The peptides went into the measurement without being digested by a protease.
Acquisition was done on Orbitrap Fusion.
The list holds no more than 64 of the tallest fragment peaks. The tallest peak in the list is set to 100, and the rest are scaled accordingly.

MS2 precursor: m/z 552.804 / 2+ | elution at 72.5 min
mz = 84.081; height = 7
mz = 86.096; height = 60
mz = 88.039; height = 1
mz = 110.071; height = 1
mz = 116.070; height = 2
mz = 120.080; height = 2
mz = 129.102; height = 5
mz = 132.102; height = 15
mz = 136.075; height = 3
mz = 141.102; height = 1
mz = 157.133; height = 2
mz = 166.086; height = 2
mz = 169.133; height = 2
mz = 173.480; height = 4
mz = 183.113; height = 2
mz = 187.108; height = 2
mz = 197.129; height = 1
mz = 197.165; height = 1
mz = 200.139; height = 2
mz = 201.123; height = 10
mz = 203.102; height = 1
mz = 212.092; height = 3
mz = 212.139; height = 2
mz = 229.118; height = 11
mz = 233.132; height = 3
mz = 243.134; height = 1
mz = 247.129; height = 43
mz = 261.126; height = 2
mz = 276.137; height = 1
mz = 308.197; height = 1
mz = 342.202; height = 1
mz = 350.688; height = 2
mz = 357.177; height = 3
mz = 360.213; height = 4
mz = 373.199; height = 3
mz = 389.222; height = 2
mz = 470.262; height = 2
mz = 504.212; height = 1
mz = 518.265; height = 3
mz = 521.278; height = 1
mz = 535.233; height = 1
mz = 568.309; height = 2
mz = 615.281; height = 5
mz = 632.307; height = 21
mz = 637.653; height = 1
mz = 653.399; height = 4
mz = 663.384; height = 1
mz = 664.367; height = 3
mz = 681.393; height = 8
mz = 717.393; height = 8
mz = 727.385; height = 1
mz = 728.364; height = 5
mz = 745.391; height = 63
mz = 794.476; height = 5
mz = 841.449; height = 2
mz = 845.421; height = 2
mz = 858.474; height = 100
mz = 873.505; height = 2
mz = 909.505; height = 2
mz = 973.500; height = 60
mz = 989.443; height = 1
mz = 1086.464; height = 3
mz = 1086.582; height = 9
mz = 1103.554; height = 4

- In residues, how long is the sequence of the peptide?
  Residue count: 9.

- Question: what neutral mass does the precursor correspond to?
  1103.593 Da, where the mass equals 2 times (m/z − 1.00728).

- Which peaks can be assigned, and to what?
  m/z 132.102: y1
m/z 247.129: y2
m/z 360.213: y3
m/z 276.137: b2
m/z 389.222: b3
m/z 518.265: b4
m/z 632.307: b5
m/z 745.391: b6
m/z 373.199: b6++
m/z 858.474: b7
m/z 973.500: b8
m/z 229.118: y2-H2O
m/z 342.202: y3-H2O
m/z 212.139: b2-CH4SO
m/z 568.309: b5-CH4SO
m/z 615.281: b5-NH3
m/z 681.393: b6-CH4SO
m/z 727.385: b6-H2O
m/z 728.364: b6-NH3
m/z 794.476: b7-CH4SO
m/z 841.449: b7-NH3
m/z 909.505: b8-CH4SO
m/z 717.393: a6
m/z 233.132: internal M(+15.99)L-CO
m/z 243.134: internal LE
m/z 261.126: internal M(+15.99)L
m/z 357.177: internal LEN
m/z 470.262: internal LENI
m/z 504.212: internal M(+15.99)LEN
m/z 84.081: K-NH3 immonium
m/z 86.096: L/I immonium
m/z 88.039: D immonium

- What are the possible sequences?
  1) KM(+15.99)LENIIDL | 0.99